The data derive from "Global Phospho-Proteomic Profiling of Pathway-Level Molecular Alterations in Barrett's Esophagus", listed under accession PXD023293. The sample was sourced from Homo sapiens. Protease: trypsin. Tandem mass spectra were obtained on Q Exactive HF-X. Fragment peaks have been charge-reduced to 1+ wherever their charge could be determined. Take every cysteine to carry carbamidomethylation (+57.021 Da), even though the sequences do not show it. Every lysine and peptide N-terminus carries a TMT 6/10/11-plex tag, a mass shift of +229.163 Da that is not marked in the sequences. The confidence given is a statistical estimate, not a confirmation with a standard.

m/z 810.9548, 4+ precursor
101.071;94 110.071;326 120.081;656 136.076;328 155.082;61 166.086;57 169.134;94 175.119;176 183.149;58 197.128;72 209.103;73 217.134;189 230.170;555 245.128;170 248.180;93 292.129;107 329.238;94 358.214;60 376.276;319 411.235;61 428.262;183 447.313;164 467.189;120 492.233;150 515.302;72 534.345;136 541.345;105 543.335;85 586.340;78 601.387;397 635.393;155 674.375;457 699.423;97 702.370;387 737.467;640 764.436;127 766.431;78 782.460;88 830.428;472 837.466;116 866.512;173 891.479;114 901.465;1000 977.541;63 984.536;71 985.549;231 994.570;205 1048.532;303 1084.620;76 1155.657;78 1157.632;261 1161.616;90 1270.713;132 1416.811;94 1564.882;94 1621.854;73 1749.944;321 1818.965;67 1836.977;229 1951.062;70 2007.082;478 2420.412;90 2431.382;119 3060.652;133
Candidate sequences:
1. VVDNTTAKEFADSLGIPFLETSAK: 99%
Molecular formula: C138[13C]12H241N30[15N]3O45 | Calculated monoisotopic mass: 3239.7898 Da | Mass error: +0.1 ppm | Intensity explained: 29% | Cleavages seen: 11 of 23 | Residues whose order the peaks leave open: V2-D3, N4-E9, F10-D12, L14-G15, I16-L19
Ions assigned: 120.081 = imm F, 230.170 = whole tag, 329.238 = b1+, 358.214 = int(IPF), 376.276 = y1+, 447.313 = y2+, 534.345 = y3+, 543.335 = b3+, 635.393 = y4+, 764.436 = y5+, 1416.811 = b9+, 1749.944 = b12+, 1818.965 = b13-H2O+, 1836.977 = b13+, 2007.082 = b15+